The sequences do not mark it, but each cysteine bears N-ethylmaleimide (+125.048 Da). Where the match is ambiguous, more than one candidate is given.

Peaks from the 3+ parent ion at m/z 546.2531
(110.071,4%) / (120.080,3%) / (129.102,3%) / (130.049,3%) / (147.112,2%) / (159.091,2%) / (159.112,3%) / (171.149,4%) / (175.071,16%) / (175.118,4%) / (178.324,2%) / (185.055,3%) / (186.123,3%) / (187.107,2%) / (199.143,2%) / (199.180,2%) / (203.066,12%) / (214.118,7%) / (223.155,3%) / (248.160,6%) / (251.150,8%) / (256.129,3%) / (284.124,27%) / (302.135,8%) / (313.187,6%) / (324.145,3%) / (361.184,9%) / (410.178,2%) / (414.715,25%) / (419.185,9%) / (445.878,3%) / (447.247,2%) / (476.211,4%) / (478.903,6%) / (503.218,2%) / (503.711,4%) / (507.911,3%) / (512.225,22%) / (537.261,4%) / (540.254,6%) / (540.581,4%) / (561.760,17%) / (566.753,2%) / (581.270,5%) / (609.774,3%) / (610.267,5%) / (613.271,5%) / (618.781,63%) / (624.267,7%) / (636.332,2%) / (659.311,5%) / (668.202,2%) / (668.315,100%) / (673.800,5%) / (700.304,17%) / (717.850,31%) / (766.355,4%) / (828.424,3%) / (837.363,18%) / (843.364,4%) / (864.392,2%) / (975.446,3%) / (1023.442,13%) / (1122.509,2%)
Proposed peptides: {"DSVVNVWHSHN(deam)GER": "99%"}
Modifications: deamidation on N11 | Elemental formula: C69H101N23O24 | Monoisotopic mass: 1635.7390 Da | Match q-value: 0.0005 | Stretches of unproven order: G12-E13
Peak identities:
(110.071,4%) "immonium H" / (120.080,3%) "?" / (129.102,3%) "?" / (130.049,3%) "?" / (147.112,2%) "?" / (159.091,2%) "immonium W" / (159.112,3%) "int SV-28" / (171.149,4%) "int VV-28" / (175.071,16%) "a2" / (175.118,4%) "y1" / (178.324,2%) "?" / (185.055,3%) "b2-18" / (186.123,3%) "int VN-28" / (187.107,2%) "int SV" / (199.143,2%) "int VV" / (199.180,2%) "?" / (203.066,12%) "b2" / (214.118,7%) "int VN" / (223.155,3%) "?" / (248.160,6%) "?" / (251.150,8%) "?" / (256.129,3%) "?" / (284.124,27%) "b3-18" / (302.135,8%) "b3" / (313.187,6%) "int VVN" / (324.145,3%) "int WH" / (361.184,9%) "y3" / (410.178,2%) "y7-18^2+" / (414.715,25%) "?" / (419.185,9%) "y7^2+" / (445.878,3%) "y11^3+" / (447.247,2%) "?" / (476.211,4%) "y4" / (478.903,6%) "y12^3+" / (503.218,2%) "y8-18^2+" / (503.711,4%) "y8-17^2+" / (507.911,3%) "y13^3+" / (512.225,22%) "y8^2+" / (537.261,4%) "int NVWH" / (540.254,6%) "p-18^3+" / (540.581,4%) "p-17^3+" / (561.760,17%) "y9^2+" / (566.753,2%) "?" / (581.270,5%) "?" / (609.774,3%) "y10-18^2+" / (610.267,5%) "y10-17^2+" / (613.271,5%) "y5" / (618.781,63%) "y10^2+" / (624.267,7%) "?" / (636.332,2%) "?" / (659.311,5%) "y11-18^2+" / (668.202,2%) "?" / (668.315,100%) "y11^2+" / (673.800,5%) "?" / (700.304,17%) "y6" / (717.850,31%) "y12^2+" / (766.355,4%) "?" / (828.424,3%) "?" / (837.363,18%) "y7" / (843.364,4%) "?" / (864.392,2%) "?" / (975.446,3%) "?" / (1023.442,13%) "y8" / (1122.509,2%) "y9"

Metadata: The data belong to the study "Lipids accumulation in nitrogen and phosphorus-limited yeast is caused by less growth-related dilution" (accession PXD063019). Species listed for the study: Yarrowia lipolytica and Rhodotorula toruloides. Sample details: strain: IFO0880; material: cells; method: label-free data-dependent acquisition, Orbitrap Fusion Lumos. Cleavage enzyme: trypsin. The spectra were recorded with HCD fragmentation.